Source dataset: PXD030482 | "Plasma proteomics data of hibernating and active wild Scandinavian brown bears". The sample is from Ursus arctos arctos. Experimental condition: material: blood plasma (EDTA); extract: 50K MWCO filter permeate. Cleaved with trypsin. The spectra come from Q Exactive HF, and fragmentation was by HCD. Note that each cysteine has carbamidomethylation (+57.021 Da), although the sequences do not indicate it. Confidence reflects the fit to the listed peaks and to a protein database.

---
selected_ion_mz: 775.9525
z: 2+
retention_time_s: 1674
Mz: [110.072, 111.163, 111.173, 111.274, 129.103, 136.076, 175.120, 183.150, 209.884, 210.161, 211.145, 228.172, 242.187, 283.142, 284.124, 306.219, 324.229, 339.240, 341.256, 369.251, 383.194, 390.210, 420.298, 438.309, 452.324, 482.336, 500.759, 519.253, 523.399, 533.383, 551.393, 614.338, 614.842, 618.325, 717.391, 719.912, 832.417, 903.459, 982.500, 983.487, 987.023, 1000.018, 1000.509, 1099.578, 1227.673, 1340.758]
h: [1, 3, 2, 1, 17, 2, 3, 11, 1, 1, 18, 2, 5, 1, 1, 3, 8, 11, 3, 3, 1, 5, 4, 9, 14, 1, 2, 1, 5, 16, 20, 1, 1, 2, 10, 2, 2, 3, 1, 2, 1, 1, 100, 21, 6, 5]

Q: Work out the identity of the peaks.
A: 175.12 y1; 183.15 a2; 211.15 b2; 228.17 int. KV; 242.19 int. LK; 284.12 int. PAD; 306.22 b3-18; 324.23 b3; 339.24 int. PLK; 341.26 int. LKV; 383.19 int. VPAD; 390.21 y4; 438.31 int. PLKV; 452.32 b4; 500.76 y10^2+; 519.25 y5; 523.40 a5; 533.38 b5-18; 551.39 b5; 614.34 y12^2+; 614.84 y12^2+ iso1; 618.33 y6; 717.39 y7; 832.42 y8; 903.46 y9; 982.50 y10-18; 983.49 y10-17; 1000.51 y10; 1099.58 y11; 1227.67 y12; 1340.76 y13

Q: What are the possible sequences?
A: LPLKVPADVVEGSAR
Confidence in the match: 0.99

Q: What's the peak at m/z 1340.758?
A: Ion: y13. m/z: 1340.758. Corresponds to the last 13 residues (LKVPADVVEGSAR), charge 1+.

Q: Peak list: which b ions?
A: b2, b3, b4 and b5.

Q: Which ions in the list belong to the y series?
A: y1, y4, y5, y6, y7, y8, y9, y10, y11, y12 and y13.

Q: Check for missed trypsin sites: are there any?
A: Missed cleavages: 1; C-terminal to K4.